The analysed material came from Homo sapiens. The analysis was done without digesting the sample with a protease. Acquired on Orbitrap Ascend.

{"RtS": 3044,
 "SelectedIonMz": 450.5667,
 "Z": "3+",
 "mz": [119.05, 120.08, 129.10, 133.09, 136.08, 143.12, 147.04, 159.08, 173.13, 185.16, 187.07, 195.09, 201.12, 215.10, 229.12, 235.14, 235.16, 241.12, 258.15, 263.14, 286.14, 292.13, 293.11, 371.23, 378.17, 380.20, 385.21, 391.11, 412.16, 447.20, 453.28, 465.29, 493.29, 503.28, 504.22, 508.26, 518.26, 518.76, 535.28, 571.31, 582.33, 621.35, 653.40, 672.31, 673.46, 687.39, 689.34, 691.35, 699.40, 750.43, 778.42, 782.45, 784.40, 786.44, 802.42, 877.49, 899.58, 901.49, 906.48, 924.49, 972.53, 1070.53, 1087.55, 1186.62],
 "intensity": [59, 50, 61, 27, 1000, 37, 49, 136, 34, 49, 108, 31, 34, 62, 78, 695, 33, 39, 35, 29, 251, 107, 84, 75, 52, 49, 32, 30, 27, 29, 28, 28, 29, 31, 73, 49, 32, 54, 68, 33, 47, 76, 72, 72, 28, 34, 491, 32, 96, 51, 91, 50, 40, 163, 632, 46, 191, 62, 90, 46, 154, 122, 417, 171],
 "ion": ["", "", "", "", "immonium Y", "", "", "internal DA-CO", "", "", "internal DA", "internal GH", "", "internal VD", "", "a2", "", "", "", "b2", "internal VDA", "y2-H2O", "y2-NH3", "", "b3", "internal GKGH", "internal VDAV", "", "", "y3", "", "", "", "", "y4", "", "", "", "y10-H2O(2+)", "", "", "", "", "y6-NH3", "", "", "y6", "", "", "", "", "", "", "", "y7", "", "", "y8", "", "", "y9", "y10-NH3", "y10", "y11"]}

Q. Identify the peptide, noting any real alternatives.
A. YVDAVLGKGHQY (firm)

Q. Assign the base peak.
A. The m/z 136.08 peak is immonium Y, meaning the immonium ion of tyrosine.

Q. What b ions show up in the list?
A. b2 and b3.